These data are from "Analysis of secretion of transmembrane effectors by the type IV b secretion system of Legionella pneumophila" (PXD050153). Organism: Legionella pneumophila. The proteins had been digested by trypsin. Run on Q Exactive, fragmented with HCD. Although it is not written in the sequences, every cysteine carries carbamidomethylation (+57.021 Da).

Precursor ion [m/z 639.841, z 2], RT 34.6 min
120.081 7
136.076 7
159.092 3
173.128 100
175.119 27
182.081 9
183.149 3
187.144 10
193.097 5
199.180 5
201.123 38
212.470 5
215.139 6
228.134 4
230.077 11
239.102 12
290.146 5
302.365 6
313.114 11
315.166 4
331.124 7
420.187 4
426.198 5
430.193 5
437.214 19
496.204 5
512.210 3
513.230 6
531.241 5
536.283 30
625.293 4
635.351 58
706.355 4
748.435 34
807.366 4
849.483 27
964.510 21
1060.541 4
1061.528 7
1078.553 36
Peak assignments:
175.12: y1 +R
290.15: y2 +D
437.21: y3 +F
536.28: y4 +V
635.35: y5 +V
748.44: y6 +I
849.48: y7 +T
964.51: y8 +D
1078.55: y9 +N
201.12: b2 +SL
315.17: b3 +N
430.19: b4 +D
531.24: b5 +T
420.19: y3-17
1060.54: y9-18
1061.53: y9-17
513.23: b5-18
173.13: a2
187.14: internal TI-28
215.14: internal TI
228.13: internal LN
230.08: internal ND
313.11: internal NDT-18
331.12: internal NDT
120.08: immonium F
ID: SLNDTIVVFDR
Assignment confidence: firm, 99%
Alternative assignments: none in contention
PTMs: none | Monoisotopic mass: 1277.6616 Da | Intensity explained: 86% | Bonds covered: 9 of 10 | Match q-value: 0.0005 | Protein match: Protein-export membrane protein SecF (secF, A0A2S6EXV4) | Residues: 197-207 | Organism: Legionella pneumophila | Residues whose order the peaks leave open: S1-L2